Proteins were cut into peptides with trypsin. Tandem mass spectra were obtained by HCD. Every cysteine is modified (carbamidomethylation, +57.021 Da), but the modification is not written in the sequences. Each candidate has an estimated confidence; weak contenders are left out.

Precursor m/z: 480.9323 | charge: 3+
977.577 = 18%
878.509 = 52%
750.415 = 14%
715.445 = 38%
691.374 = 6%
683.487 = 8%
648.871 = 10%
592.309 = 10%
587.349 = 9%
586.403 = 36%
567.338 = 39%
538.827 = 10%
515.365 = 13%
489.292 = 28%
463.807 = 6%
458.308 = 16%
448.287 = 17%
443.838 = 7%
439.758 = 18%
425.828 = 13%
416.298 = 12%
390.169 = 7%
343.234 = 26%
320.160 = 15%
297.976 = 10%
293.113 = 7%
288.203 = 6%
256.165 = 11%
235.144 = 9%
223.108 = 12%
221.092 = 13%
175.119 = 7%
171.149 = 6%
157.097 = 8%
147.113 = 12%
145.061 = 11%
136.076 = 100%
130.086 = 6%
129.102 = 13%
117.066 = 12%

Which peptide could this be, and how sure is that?
1. GSYGVVYEAVIRK (confident, 99%)

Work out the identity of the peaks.
y1 = 147.113, y3 = 416.298, y4 = 515.365, y5 = 586.403, y6 = 715.445, y7 = 878.509, y7++ = 439.758, y8 = 977.577, y8++ = 489.292, y9++ = 538.827, y10++ = 567.338, y11++ = 648.871, b2 = 145.061, y1-H2O = 129.102, y1-NH3 = 130.086, a2 = 117.066, int(GV) = 157.097, int(YG) = 221.092, int(GVV) = 256.165, int(YE) = 293.113, int(YGV) = 320.160, immonium Y = 136.076